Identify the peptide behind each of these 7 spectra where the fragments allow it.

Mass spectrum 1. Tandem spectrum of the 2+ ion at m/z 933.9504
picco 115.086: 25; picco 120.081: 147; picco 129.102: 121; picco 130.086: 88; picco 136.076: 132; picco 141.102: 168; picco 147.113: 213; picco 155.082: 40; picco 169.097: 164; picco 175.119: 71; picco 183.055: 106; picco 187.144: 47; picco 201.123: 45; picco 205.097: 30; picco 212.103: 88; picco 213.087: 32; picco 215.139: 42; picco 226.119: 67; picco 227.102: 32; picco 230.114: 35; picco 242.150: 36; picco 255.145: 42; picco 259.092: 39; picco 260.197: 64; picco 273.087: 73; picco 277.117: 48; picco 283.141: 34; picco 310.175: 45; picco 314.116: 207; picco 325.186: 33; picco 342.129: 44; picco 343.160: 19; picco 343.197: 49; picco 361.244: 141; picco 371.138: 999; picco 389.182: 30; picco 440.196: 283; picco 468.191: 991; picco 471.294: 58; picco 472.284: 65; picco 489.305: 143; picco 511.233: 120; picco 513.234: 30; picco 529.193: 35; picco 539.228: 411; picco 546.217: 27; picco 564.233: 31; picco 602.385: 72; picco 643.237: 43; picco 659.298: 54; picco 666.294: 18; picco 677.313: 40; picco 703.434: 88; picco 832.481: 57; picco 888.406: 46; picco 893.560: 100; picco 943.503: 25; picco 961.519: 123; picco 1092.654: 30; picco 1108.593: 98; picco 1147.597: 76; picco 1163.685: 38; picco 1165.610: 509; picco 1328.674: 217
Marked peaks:
| m/z | ion |
|---|---|
| 120.08 | immonium F |
| 129.10 | y1-H2O |
| 130.09 | y1-NH3 |
| 136.08 | immonium Y |
| 141.10 | PA-CO internal |
| 147.11 | y1 |
| 155.08 | GP internal |
| 169.10 | PA internal |
| 187.14 | TL-CO internal |
| 205.10 | GF internal |
| 212.10 | GGP internal |
| 215.14 | TL internal |
| 226.12 | GPA internal |
| 230.11 | QT internal |
| 242.15 | LQ internal |
| 259.09 | EE internal |
| 260.20 | y2 |
| 277.12 | FE internal |
| 283.14 | GGPA internal |
| 314.12 | b3 |
| 325.19 | LGGP internal |
| 343.20 | TLQ internal |
| 361.24 | y3 |
| 371.14 | b4 |
| 389.18 | GPAY internal |
| 440.20 | a5 |
| 468.19 | b5 |
| 471.29 | y4-H2O |
| 489.31 | y4 |
| 511.23 | a6 |
| 539.23 | b6 |
| 602.39 | y5 |
| 703.43 | y6 |
| 832.48 | y7 |
| 943.50 | y8-H2O |
| 961.52 | y8 |
| 1108.59 | y9 |
| 1147.60 | y10-H2O |
| 1165.61 | y10 |
| 1328.67 | y11 |
Peptide: C[Pyro-carbamidomethyl]LGGPAYGFEETLQTIK
Conf.: likely

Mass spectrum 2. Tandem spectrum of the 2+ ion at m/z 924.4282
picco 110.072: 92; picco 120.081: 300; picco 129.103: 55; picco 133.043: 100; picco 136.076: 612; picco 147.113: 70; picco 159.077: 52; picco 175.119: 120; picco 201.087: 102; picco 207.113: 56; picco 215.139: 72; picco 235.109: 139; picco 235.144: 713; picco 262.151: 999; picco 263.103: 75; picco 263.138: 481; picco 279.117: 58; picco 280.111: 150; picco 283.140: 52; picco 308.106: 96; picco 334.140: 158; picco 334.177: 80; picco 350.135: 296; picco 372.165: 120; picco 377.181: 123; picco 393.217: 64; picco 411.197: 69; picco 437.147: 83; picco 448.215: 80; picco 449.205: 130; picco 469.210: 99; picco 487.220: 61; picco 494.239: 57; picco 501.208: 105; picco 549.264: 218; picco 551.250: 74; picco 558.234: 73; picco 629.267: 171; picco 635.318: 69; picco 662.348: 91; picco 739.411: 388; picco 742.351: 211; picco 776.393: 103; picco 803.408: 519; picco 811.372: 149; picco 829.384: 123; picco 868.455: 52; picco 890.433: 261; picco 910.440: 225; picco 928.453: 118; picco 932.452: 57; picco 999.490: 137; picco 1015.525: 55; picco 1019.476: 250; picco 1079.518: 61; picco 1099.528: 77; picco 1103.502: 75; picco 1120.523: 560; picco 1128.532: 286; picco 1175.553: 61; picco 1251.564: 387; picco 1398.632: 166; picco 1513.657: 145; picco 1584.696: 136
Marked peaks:
| m/z | ion |
|---|---|
| 120.08 | immonium F |
| 136.08 | immonium Y |
| 175.12 | y1 |
| 207.11 | YA-CO internal |
| 215.14 | IT internal |
| 235.11 | YA internal |
| 235.14 | a2 |
| 262.15 | y2 |
| 263.10 | DF internal |
| 263.14 | b2 |
| 279.12 | FM internal |
| 334.14 | ADF internal |
| 334.18 | b3 |
| 350.14 | YAD internal |
| 377.18 | y3 |
| 448.22 | y4 |
| 449.21 | b4 |
| 549.26 | y5 |
| 662.35 | y6 |
| 776.39 | y7 |
| 890.43 | y8 |
| 1019.48 | y9 |
| 1103.50 | y10-NH3 |
| 1120.52 | y10 |
| 1251.56 | y11 |
| 1398.63 | y12 |
| 1513.66 | y13 |
| 1584.70 | y14 |
Peptide: VYADFMTENNITADSR picked at isotope +1
Conf.: very likely
Theoretical neutral mass: 1845.8203 Da
Intensity explained: 61%
Bonds covered: 14 of 15
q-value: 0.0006

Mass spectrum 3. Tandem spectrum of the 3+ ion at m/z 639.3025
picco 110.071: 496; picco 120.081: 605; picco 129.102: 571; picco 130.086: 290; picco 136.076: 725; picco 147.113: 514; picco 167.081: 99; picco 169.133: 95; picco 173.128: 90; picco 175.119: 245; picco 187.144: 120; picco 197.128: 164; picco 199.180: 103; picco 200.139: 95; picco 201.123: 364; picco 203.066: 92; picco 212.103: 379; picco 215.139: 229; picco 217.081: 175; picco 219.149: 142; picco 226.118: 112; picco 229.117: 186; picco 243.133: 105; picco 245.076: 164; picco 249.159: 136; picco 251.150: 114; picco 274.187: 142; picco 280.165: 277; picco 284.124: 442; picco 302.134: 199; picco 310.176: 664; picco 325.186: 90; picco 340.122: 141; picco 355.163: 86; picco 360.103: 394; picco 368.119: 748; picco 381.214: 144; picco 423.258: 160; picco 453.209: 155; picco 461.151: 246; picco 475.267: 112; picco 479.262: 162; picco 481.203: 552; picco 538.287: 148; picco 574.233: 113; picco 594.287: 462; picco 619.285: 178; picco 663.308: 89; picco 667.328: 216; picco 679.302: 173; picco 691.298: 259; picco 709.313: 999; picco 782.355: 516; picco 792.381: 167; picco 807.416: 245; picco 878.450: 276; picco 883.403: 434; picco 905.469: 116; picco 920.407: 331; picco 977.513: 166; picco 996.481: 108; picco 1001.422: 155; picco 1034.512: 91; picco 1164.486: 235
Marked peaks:
| m/z | ion |
|---|---|
| 110.07 | immonium H |
| 129.10 | y1-H2O |
| 130.09 | y1-NH3 |
| 136.08 | immonium Y |
| 147.11 | y1 |
| 187.14 | LT-CO internal |
| 197.13 | LT-H2O internal |
| 201.12 | LD-CO internal |
| 203.07 | a2 |
| 212.10 | PN internal |
| 215.14 | LT internal |
| 217.08 | TD internal |
| 229.12 | LD internal |
| 245.08 | DE internal |
| 251.15 | HI internal |
| 310.18 | y2 |
| 325.19 | PNL internal |
| 340.12 | a3 |
| 355.16 | b6++ |
| 360.10 | DED internal |
| 368.12 | b3 |
| 423.26 | y3 |
| 453.21 | a4 |
| 461.15 | TDED internal |
| 479.26 | DHIL internal |
| 481.20 | b4 |
| 538.29 | y4 |
| 594.29 | b5 |
| 667.33 | y5 |
| 691.30 | b6-H2O |
| 709.31 | b6 |
| 782.36 | y6 |
| 883.40 | y7 |
| 920.41 | b8 |
| 996.48 | y8 |
Peptide: N[Deamidated]DHILDPNLTDEDIYK
Conf.: very likely
Theoretical neutral mass: 1914.8847 Da
Intensity explained: 69%
Bonds covered: 12 of 15
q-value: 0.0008

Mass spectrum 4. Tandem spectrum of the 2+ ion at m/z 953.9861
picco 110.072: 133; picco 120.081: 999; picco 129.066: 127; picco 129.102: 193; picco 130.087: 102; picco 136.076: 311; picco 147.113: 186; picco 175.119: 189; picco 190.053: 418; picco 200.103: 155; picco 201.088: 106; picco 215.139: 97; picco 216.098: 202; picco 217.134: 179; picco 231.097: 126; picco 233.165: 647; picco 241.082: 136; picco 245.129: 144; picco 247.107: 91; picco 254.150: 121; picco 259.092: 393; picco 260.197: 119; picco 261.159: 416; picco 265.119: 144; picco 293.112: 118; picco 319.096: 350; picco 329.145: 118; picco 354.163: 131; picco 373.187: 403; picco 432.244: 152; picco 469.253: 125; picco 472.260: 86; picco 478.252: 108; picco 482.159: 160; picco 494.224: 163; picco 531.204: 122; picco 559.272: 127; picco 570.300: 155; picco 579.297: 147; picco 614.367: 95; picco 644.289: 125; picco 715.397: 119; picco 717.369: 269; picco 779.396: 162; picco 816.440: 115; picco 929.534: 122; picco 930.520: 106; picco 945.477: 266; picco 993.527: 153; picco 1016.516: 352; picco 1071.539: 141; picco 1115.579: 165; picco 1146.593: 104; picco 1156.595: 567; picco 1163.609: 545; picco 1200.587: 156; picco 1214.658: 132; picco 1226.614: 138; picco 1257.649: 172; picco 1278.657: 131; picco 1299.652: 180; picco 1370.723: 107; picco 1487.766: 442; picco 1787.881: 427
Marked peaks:
| m/z | ion |
|---|---|
| 129.10 | y1-H2O |
| 130.09 | y1-NH3 |
| 147.11 | y1 |
| 231.10 | a2 |
| 241.08 | b2-H2O |
| 259.09 | b2 |
| 260.20 | y2 |
| 354.16 | b3-H2O |
| 432.24 | y4 |
| 715.40 | y7-CH4SO |
| 779.40 | y7 |
| 929.53 | y9-CH4SO |
| 945.48 | prec-NH3++ |
| 993.53 | y9 |
| 1214.66 | y12-CH4SO |
| 1278.66 | y12 |
Peptide: EEIGTVN[Deamidated]GLTITM[Oxidation]VGDLK
Conf.: likely

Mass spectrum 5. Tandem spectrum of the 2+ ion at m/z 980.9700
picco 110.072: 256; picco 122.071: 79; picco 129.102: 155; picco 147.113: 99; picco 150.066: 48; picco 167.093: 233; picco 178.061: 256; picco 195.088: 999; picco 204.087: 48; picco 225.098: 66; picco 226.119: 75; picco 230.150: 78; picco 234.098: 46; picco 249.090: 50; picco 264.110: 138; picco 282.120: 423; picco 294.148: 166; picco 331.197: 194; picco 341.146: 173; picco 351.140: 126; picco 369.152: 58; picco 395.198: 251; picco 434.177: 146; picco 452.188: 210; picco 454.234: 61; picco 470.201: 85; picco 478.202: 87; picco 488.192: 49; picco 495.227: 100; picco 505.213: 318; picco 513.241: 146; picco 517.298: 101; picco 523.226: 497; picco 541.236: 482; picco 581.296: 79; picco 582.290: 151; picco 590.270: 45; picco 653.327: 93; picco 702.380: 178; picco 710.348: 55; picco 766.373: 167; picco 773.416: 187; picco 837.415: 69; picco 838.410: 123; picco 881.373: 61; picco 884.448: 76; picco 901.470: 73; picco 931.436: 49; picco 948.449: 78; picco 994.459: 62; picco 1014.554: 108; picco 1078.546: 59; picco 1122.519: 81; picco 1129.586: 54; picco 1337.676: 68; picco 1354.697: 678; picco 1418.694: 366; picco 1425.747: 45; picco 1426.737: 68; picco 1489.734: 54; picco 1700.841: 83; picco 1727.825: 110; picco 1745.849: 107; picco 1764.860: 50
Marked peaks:
| m/z | ion |
|---|---|
| 110.07 | immonium H |
| 129.10 | y1-H2O |
| 147.11 | y1 |
| 167.09 | a2 |
| 195.09 | b2 |
| 225.10 | HS internal |
| 226.12 | PQ internal |
| 230.15 | y2-CH4SO |
| 249.09 | TM[Oxidation] internal |
| 264.11 | b3-H2O |
| 282.12 | b3 |
| 294.15 | y2 |
| 331.20 | y3-CH4SO |
| 341.15 | PQD internal |
| 351.14 | b4-H2O |
| 369.15 | b4 |
| 395.20 | y3 |
| 452.19 | b5-H2O |
| 470.20 | b5 |
| 513.24 | a6 |
| 517.30 | y5-CH4SO |
| 523.23 | b6-H2O |
| 541.24 | b6 |
| 581.30 | y5 |
| 582.29 | PQDLQ internal |
| 653.33 | PQDLQA internal |
| 702.38 | y7-CH4SO |
| 766.37 | y7 |
| 773.42 | y8-CH4SO |
| 837.42 | y8 |
| 881.37 | b9 |
| 901.47 | y9-CH4SO |
| 948.45 | y9-NH3 |
| 994.46 | b10 |
| 1014.55 | y10-CH4SO |
| 1122.52 | b11 |
| 1129.59 | y11-CH4SO |
| 1354.70 | y13-CH4SO |
| 1418.69 | y13 |
| 1489.73 | y14 |
| 1700.84 | y17-CH4SO |
Peptide: GHSSTAPQDLQAGQSVTM[Oxidation]K picked at isotope +2
Conf.: near certain
Theoretical neutral mass: 1957.9164 Da
Intensity explained: 79%
Bonds covered: 13 of 18
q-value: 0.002

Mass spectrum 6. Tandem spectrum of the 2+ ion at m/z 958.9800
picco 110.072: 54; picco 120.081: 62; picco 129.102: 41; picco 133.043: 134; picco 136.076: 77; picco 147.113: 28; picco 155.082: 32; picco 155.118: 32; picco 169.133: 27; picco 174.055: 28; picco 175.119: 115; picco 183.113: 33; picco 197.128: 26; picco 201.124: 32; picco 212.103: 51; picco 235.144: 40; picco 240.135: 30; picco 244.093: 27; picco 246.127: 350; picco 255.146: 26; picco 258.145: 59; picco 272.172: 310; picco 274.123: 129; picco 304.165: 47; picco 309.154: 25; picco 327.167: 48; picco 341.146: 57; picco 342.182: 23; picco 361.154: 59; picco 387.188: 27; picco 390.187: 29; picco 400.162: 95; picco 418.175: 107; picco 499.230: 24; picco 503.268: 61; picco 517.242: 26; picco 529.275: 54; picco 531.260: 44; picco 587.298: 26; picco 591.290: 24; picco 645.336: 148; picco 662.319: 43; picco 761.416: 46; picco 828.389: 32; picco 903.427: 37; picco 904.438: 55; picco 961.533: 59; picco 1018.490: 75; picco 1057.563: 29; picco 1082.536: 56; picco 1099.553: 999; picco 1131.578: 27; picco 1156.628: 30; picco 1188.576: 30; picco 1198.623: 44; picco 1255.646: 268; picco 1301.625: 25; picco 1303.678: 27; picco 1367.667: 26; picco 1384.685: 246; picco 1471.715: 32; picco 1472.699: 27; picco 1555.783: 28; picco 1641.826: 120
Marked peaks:
| m/z | ion |
|---|---|
| 133.04 | a1 |
| 169.13 | VP-CO internal |
| 175.12 | y1 |
| 183.11 | IS-H2O internal |
| 197.13 | VP internal |
| 201.12 | IS internal |
| 240.14 | ISG-H2O internal |
| 246.13 | a2 |
| 255.15 | y2-NH3 |
| 258.15 | ISG internal |
| 272.17 | y2 |
| 274.12 | b2 |
| 361.15 | b3 |
| 387.19 | SGIE internal |
| 400.16 | b4-H2O |
| 418.18 | b4 |
| 503.27 | a5 |
| 531.26 | b5 |
| 587.30 | y4 |
| 903.43 | y7 |
| 904.44 | y7 isotope |
| 1082.54 | y9-NH3 |
| 1099.55 | b11 |
| 1198.62 | y10 |
| 1255.65 | y11 |
| 1367.67 | y12-NH3 |
| 1384.69 | y12 |
| 1641.83 | y15 |
Peptide: C[Carbamidomethyl]ISGIEGVPVSTQWEPR picked at isotope +2
Conf.: near certain
Theoretical neutral mass: 1913.9305 Da
Intensity explained: 70%
Bonds covered: 11 of 16
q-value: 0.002

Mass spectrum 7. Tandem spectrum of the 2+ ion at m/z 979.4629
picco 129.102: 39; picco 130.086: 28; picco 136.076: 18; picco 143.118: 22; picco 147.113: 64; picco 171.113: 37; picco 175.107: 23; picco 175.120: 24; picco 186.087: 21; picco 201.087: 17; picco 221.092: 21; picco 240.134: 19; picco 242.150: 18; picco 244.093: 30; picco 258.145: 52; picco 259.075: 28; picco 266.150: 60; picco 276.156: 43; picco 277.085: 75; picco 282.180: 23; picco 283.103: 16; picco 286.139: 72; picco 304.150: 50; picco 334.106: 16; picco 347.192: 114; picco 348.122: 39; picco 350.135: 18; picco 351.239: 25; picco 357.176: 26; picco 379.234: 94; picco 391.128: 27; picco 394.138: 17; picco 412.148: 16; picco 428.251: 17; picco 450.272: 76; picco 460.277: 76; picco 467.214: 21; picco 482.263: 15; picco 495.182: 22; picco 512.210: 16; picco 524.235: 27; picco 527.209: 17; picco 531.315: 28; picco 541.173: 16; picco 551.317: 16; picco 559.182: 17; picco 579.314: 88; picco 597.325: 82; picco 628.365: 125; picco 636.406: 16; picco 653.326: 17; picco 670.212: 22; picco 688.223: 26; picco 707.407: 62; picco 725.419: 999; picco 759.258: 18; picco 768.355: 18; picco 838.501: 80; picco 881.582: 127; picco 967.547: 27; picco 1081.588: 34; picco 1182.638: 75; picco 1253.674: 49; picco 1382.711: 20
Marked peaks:
| m/z | ion |
|---|---|
| 129.10 | y1-H2O |
| 130.09 | y1-NH3 |
| 147.11 | y1 |
| 186.09 | b2 |
| 201.09 | EA internal |
| 244.09 | NE internal |
| 258.15 | y2-H2O |
| 259.08 | EM[Oxidation]-H2O internal |
| 266.15 | PPA internal |
| 276.16 | y2 |
| 277.09 | EM[Oxidation] internal |
| 282.18 | PAL internal |
| 283.10 | b4-NH3 |
| 334.11 | GEM[Oxidation] internal |
| 347.19 | y3 |
| 348.12 | M[Oxidation]EA internal |
| 357.18 | NEL internal |
| 379.23 | LPPA internal |
| 391.13 | GGEM[Oxidation] internal |
| 412.15 | b5-NH3 |
| 450.27 | PPALA internal |
| 460.28 | y4 |
| 482.26 | PALAE internal |
| 512.21 | b6-CH4SO |
| 531.32 | y5 |
| 559.18 | b6-NH3 |
| 579.31 | PPALAE internal |
| 628.37 | y6 |
| 688.22 | b7-NH3 |
| 707.41 | y7-H2O |
| 725.42 | y7 |
| 759.26 | b8-NH3 |
| 838.50 | y8 |
| 967.55 | y9 |
| 1081.59 | y10 |
| 1182.64 | y11 |
| 1253.67 | y12 |
| 1382.71 | y13 |
Peptide: ANGGEM[Oxidation]EATNELPPALAEK
Conf.: near certain
Theoretical neutral mass: 1956.9099 Da
Intensity explained: 77%
Bonds covered: 14 of 18
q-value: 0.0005
Protein match: Maternal protein exuperantia (LOC118269149, A0A9R0DWZ9)

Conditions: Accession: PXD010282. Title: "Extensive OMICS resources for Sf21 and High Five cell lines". The study covers Spodoptera frugiperda and Trichoplusia ni. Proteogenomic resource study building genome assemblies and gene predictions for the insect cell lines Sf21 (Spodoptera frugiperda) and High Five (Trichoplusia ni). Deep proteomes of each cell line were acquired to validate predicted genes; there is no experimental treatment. The digest was prepared with trypsin. Fragment m/z values are singly charged equivalents where a charge could be assigned, and as recorded otherwise.